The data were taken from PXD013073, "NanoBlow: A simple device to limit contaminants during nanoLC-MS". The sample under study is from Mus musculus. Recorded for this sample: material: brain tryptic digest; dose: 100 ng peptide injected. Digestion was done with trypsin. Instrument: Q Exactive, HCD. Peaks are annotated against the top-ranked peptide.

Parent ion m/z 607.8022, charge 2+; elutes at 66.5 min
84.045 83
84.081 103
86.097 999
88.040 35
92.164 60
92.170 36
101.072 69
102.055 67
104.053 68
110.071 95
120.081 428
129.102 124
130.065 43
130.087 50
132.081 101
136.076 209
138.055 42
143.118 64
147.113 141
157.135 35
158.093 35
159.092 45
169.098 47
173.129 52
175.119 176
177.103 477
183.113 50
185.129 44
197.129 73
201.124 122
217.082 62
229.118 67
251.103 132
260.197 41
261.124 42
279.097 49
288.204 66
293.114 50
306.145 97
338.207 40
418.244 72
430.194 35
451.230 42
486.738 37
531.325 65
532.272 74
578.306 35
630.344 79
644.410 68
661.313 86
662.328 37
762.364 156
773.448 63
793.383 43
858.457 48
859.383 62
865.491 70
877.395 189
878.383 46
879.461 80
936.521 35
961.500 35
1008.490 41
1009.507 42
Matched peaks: {"175.119": "y1 +R", "288.204": "y2 +L", "532.272": "y4 +DE", "661.313": "y5 +E", "762.364": "y6 +T", "877.395": "y7 +D", "338.207": "b3 +[-17.0265]-QIL", "158.093": "y1-NH3", "859.383": "y7-H2O", "430.194": "y7-H2O 2+", "486.738": "y8-H2O 2+", "84.045": "a1", "197.129": "a2", "86.097": "immonium L/I", "88.040": "immonium D", "101.072": "immonium Q", "102.055": "immonium E"}
Peptide call: [-17.0265]-QILDTEDELR
Confidence: almost certain
Mods: cyclisation to pyroglutamate on the N-terminus | Molecular formula: C51H83N13O21 | Calculated mass: 1213.5826 Da | Precursor error: +5.9 ppm | Matched intensity: 37% | Species: Mus musculus | Order taken from the database: Q1-L3, D7-E8